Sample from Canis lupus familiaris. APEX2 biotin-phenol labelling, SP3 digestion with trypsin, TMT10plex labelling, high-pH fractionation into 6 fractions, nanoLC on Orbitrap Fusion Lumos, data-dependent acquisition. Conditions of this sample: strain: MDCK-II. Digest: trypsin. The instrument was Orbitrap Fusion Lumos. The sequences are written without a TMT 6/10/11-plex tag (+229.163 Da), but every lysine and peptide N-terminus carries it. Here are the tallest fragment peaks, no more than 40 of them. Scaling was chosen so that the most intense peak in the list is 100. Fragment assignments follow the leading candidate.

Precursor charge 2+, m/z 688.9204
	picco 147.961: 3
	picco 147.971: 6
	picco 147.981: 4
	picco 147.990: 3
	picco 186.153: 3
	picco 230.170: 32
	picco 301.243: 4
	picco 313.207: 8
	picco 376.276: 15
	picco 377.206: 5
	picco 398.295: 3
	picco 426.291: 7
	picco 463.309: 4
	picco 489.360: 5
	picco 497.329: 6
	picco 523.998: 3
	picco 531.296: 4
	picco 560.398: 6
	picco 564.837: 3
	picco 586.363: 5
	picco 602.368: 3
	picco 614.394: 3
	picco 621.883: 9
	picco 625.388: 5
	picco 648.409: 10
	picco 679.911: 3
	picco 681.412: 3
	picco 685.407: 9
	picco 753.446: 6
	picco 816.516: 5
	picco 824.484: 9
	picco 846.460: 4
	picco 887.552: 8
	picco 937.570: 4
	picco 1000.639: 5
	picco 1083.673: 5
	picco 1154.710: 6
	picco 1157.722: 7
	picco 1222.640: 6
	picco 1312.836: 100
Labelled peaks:
- cleaved tag, 230.17
- y1, 376.28
- b1, 377.21
- b2-64, 426.29
- y2, 489.36
- b3-64, 497.33
- y3, 560.40
- b4-64, 625.39
- parent-18^2, 679.91
- b5-64, 753.45
- y5, 816.52
- b6-64, 824.48
- y6, 887.55
- b7-64, 937.57
- y7, 1000.64
Proposed sequence: M(ox)LAQQAIK
Certainty: 99%
Close rivals: none
Modifications: oxidation on M1
Molecular formula: C55[13C]8H111N13[15N]2O16S
Error: -0.0 ppm
Explained intensity: 36%
Bond coverage: 6 of 7
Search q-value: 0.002
Protein's organism: Canis lupus
Measured neutral mass: 1375.826 Da
Order not fixed by the main ion series: none